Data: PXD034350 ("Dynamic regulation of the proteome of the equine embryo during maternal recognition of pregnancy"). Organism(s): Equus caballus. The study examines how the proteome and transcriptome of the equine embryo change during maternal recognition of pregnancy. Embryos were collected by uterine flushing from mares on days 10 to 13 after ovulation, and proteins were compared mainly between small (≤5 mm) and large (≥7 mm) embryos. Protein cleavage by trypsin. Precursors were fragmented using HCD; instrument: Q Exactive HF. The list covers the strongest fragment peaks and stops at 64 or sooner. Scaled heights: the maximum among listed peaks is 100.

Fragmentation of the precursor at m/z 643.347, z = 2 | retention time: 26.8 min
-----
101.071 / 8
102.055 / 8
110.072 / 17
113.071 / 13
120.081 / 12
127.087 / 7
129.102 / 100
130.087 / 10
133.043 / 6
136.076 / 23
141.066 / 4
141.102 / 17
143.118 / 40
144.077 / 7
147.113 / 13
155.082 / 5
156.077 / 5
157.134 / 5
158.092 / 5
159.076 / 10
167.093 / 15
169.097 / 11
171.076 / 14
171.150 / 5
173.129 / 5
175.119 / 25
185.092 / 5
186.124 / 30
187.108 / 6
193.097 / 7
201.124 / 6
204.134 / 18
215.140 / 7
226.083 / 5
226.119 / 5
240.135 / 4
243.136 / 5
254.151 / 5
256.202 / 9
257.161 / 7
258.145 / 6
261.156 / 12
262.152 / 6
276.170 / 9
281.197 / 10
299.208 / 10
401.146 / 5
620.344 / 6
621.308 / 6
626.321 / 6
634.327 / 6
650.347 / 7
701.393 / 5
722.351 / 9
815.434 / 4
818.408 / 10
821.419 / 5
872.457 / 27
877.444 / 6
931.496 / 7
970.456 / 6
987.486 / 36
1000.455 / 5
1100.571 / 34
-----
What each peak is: 175.12 (y(1) +R), 701.39 (y(5)), 815.43 (y(6) +N), 872.46 (y(7) +G), 987.49 (y(8) +D), 1100.57 (y(9) +L), 186.12 (b(2) +GK), 299.21 (b(3) +L), 158.09 (y(1)-NH3), 970.46 (y(8)-NH3), 169.10 (b(2)-NH3), 281.20 (b(3)-H2O), 101.07 (imm(Q))
Top hit: GKLDGNQD(+57.02)LIR
Estimated confidence: leaning, 70%
Runners-up: none of these (doubtful, 30%)